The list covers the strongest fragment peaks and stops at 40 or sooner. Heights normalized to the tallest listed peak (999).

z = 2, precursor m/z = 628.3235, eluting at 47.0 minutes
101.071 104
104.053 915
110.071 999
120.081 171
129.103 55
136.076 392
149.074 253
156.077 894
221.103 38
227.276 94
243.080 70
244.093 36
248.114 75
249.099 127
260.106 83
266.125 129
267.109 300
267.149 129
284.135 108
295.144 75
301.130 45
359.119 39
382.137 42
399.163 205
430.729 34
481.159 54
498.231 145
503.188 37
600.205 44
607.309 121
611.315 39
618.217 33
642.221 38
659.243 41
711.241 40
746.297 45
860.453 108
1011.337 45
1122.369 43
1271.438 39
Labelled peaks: 120.081 (F immonium), 129.103 (y1-H2O), 267.149 (a2), 295.144 (b2), 430.729 (y8(2+)), 607.309 (y5), 860.453 (y8)
Peptide matches: {"FFTPGVPSEFK": 0.55, "none of these": 0.45}
Precursor neutral mass: 1254.632 Da

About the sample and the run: Proteins were cut into peptides with trypsin. Method used for fragmentation: HCD.